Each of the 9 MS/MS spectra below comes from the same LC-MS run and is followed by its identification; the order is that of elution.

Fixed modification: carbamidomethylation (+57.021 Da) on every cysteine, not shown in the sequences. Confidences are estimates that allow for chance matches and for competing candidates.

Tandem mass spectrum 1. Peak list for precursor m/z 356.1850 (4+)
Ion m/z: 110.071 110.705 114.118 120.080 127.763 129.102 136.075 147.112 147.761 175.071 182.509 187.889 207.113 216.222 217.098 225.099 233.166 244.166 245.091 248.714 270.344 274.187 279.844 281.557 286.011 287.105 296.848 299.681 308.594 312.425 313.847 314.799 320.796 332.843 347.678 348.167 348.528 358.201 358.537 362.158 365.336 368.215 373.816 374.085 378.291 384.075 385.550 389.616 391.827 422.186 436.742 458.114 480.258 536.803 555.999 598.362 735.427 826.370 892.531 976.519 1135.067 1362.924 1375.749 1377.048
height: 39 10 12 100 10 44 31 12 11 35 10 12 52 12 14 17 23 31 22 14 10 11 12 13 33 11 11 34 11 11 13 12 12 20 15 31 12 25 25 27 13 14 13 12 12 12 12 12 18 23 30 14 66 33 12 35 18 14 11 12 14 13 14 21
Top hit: DSFLSHHPEKPK
Certainty: 0.99
Share of listed intensity explained: 43% | Protein: Platelet-derived growth factor receptor alpha (PDGFRA, P16234) | Protein positions: 691-702 | Organism: Homo sapiens | Order not shown by the fragments: D1-F3, P8-K10
Identified fragments: 147.112 y1, 244.166 y2, 598.362 y5, 299.681 y5++, 735.427 y6, 368.215 y6++, 436.742 y7++, 480.258 y8++, 536.803 y9++, 358.201 y9+++, 129.102 y1-H2O, 175.071 a2, 362.158 int SHH, 110.071 H immonium, 120.080 F immonium, 358.537 y9+++ isotope

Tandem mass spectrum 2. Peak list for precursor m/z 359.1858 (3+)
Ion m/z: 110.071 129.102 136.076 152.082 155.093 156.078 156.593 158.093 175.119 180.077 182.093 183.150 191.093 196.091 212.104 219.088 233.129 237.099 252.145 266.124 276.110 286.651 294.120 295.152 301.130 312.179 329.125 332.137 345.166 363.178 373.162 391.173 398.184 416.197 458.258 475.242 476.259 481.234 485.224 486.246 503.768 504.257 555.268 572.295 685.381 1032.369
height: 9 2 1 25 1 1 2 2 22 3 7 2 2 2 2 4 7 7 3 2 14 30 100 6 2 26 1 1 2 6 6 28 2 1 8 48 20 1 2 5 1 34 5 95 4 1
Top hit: [+42.0106]-HGGPLPYHR
Certainty: 0.99
Share of listed intensity explained: 92% | Order not shown by the fragments: none
Identified fragments: 175.119 y1, 312.179 y2, 156.593 y2++, 475.242 y3, 572.295 y4, 286.651 y4++, 685.381 y5, 180.077 b1, 237.099 b2, 294.120 b3, 391.173 b4, 196.091 b4++, 504.257 b5, 158.093 y1-NH3, 295.152 y2-NH3, 555.268 y4-NH3, 219.088 b2-H2O, 276.110 b3-H2O, 373.162 b4-H2O, 486.246 b5-H2O, 152.082 a1, 266.124 a3, 363.178 a4, 476.259 a5, 212.104 int GGP, 301.130 int YH, 398.184 int PYH, 110.071 H immonium, 136.076 Y immonium

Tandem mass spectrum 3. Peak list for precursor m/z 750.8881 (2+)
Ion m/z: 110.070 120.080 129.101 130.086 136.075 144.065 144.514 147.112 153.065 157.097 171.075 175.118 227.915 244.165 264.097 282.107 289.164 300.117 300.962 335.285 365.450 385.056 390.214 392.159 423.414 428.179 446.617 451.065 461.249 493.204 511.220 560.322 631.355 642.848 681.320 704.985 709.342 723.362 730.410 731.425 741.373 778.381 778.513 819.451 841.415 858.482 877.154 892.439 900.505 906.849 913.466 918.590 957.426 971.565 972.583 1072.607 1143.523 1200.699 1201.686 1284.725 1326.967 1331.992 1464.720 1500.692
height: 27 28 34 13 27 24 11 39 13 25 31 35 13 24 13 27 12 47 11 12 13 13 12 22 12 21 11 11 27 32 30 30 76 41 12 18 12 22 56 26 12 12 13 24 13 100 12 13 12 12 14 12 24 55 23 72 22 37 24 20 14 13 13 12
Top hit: [+43.0058]-EQQTLQVAVATGGR
Certainty: 0.99
Share of listed intensity explained: 31% | Protein: Hexokinase-3 (HK3, P52790) | Protein positions: 415-428 | Organism: Homo sapiens | Order not shown by the fragments: E1-Q3
Identified fragments: 175.118 y1, 289.164 y3, 390.214 y4, 461.249 y5, 560.322 y6, 631.355 y7, 730.410 y8, 858.482 y9, 971.565 y10, 1072.607 y11

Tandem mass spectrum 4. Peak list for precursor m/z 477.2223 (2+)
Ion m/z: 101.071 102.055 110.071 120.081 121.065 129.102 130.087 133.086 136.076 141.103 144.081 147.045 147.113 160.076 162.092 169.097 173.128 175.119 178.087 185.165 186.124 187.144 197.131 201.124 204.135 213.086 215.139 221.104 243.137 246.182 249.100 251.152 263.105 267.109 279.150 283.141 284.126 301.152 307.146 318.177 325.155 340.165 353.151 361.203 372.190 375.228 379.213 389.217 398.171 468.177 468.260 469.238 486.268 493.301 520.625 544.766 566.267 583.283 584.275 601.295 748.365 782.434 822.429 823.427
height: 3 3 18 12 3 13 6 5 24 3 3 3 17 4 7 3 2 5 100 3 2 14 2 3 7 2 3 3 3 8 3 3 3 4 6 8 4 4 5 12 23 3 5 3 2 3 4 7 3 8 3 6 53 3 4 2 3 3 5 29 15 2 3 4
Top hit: [+42.0106]-YFDPANGK
Certainty: 0.99
Share of listed intensity explained: 72% | Protein: Elongation factor 2 (EEF2, P13639) | Protein positions: 265-272 | Organism: Homo sapiens | Order not shown by the fragments: none
Identified fragments: 147.113 y1, 204.135 y2, 318.177 y3, 389.217 y4, 486.268 y5, 601.295 y6, 301.152 y6++, 748.365 y7, 353.151 b2, 468.177 b3, 129.102 y1-H2O, 130.087 y1-NH3, 186.124 y2-H2O, 372.190 y4-NH3, 469.238 y5-NH3, 583.283 y6-H2O, 584.275 y6-NH3, 178.087 a1, 325.155 a2, 141.103 int PA-CO, 169.097 int PA, 213.086 int DP, 263.105 int FD, 283.141 int PAN, 284.126 int DPA, 340.165 int PANG, 398.171 int DPAN, 120.081 F immonium, 136.076 Y immonium

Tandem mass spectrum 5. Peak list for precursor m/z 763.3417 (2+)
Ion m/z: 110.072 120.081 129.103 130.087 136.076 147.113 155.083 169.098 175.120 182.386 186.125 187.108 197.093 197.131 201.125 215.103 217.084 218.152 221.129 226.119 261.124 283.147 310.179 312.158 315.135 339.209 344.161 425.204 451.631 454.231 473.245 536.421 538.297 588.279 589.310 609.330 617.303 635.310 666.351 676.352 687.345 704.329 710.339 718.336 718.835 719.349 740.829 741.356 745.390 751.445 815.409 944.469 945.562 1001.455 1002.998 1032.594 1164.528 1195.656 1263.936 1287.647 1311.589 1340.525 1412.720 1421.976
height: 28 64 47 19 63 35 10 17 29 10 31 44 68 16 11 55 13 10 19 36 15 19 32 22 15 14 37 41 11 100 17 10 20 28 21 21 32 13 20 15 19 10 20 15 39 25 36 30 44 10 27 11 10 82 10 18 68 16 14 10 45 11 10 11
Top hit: [+42.0106]-ATFYGEQVDYYK
Certainty: 0.99
Share of listed intensity explained: 44% | Protein: Ras GTPase-activating-like protein IQGAP1 (IQGAP1, P46940) | Protein positions: 1517-1528 | Organism: Homo sapiens | Order not shown by the fragments: A1-T2, G5-E6
Identified fragments: 147.113 y1, 310.179 y2, 473.245 y3, 588.279 y4, 687.345 y5, 815.409 y6, 1001.455 y8, 1164.528 y9, 1311.589 y10, 215.103 b2, 129.103 y1-H2O, 130.087 y1-NH3, 197.093 b2-H2O, 344.161 b3-H2O, 187.108 a2, 120.081 F immonium, 136.076 Y immonium

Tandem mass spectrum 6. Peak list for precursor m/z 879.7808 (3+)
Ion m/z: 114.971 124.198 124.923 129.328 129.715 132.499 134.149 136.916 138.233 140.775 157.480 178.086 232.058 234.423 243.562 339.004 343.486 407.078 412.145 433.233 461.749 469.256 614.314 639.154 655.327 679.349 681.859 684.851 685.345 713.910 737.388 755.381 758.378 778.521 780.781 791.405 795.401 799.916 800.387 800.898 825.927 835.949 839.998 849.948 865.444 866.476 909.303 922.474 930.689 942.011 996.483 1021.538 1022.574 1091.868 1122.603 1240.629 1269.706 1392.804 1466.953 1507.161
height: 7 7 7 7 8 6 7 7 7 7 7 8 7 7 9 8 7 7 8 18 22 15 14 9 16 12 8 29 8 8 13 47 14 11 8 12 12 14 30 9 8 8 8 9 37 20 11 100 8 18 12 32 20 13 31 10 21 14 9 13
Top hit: [+42.0106]-YKGQHVPGSPFQFTVGPLGEGGAHK
Certainty: 0.90
Share of listed intensity explained: 50% | Protein: Filamin-A (FLNA, P21333) | Protein positions: 2216-2240 | Organism: Homo sapiens | Order not shown by the fragments: Y1-V6, P7-S9, P10-F11, P17-L18, G19-E20, G21-K25
Identified fragments: 469.256 y5, 655.327 y7, 865.444 y9, 433.233 y9++, 922.474 y10, 461.749 y10++, 1021.538 y11, 1122.603 y12, 755.381 b6, 996.483 b9, 1240.629 b11, 684.851 b12++, 758.378 b13++, 737.388 b6-H2O, 800.387 b14-NH3++, 178.086 a1

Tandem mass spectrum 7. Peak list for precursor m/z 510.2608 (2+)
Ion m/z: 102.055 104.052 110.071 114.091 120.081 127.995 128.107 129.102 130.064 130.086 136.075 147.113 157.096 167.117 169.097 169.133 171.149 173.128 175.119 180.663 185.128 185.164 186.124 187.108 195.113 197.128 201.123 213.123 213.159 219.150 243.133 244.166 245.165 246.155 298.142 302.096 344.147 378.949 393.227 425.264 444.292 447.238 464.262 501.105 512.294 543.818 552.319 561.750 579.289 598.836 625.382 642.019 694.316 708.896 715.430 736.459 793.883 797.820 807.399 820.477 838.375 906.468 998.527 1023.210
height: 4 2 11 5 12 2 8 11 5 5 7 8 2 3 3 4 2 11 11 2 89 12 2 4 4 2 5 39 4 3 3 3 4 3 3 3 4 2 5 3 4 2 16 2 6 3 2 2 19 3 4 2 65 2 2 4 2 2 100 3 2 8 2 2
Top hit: [+42.0106]-AVIDDAFAR
Certainty: 0.99
Share of listed intensity explained: 69% | Protein: Matrix metalloproteinase-9 (MMP9, P14780) | Protein positions: 135-143 | Organism: Homo sapiens | Order not shown by the fragments: none
Identified fragments: 175.119 y1, 246.155 y2, 393.227 y3, 464.262 y4, 579.289 y5, 694.316 y6, 807.399 y7, 906.468 y8, 213.123 b2, 447.238 y4-NH3, 195.113 b2-H2O, 185.128 a2, 185.164 int VI-CO, 213.159 int VI, 302.096 int DDA, 344.147 int IDD, 120.081 F immonium

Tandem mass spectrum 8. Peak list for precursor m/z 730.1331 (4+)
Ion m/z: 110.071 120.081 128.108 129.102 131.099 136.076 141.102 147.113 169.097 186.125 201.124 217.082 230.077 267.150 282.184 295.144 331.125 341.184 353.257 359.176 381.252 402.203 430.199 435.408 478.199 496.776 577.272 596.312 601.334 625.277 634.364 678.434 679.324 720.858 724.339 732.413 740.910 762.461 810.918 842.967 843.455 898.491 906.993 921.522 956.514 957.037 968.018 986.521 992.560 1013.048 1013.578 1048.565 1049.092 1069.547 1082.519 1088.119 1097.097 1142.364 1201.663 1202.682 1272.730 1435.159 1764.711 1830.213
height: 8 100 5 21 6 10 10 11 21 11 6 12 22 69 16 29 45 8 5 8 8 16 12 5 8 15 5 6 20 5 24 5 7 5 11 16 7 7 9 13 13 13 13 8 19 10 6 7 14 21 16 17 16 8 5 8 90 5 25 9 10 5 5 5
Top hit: FFTDNVPALVQGFHAAPQDVKPNYLK as its M+1 isotope
Certainty: 0.90
Share of listed intensity explained: 64% | Protein: MMS19 nucleotide excision repair protein homolog (MMS19, Q96T76) | Protein positions: 868-893 | Organism: Homo sapiens | Order not shown by the fragments: T3-V6, V10-F13, H14-A16, P17-V20, P22-L25
Identified fragments: 147.113 y1, 634.364 y5, 762.461 y6, 1201.663 y10, 601.334 y10++, 740.910 y13++, 956.514 y17++, 1013.048 y18++, 1048.565 y19++, 1097.097 y20++, 295.144 b2, 724.339 b6, 129.102 y1-H2O, 267.150 a2, 141.102 int PA-CO, 169.097 int PA, 217.082 int TD, 230.077 int DN, 282.184 int PAL, 331.125 int TDN, 381.252 int VPAL, 478.199 int FTDN, 110.071 H immonium, 120.081 F immonium, 136.076 Y immonium

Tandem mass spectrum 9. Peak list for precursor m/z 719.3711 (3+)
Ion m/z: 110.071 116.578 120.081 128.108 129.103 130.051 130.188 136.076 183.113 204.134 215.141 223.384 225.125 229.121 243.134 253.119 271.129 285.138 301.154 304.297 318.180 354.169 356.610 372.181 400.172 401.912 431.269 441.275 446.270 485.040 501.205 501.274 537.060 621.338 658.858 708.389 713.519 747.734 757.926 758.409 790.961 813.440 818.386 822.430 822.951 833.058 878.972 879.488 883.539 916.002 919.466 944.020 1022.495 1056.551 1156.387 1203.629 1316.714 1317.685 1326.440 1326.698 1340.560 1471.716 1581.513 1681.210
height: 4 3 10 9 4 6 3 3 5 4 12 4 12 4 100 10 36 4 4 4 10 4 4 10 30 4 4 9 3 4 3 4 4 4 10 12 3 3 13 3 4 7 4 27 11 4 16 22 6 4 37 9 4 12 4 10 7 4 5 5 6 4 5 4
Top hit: [+42.0106]-DLEIEVVLFHPNYNINGK
Certainty: 0.90
Share of listed intensity explained: 56% | Protein: Complement factor B (CFB, P00751) | Protein positions: 547-564 | Organism: Homo sapiens | Order not shown by the fragments: D1-L2, E5-H10, P11-N14, G17-K18
Identified fragments: 204.134 y2, 318.180 y3, 431.269 y4, 919.466 y8, 822.430 y14++, 878.972 y15++, 271.129 b2, 400.172 b3, 129.103 y1-H2O, 301.154 y3-NH3, 253.119 b2-H2O, 658.858 b11-H2O++, 130.051 a1, 243.134 a2, 372.181 a3, 441.275 int IEVV, 110.071 H immonium, 120.081 F immonium, 136.076 Y immonium

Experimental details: Source species: Homo sapiens. The digestion used trypsin. The technique used to fragment the peptides was HCD.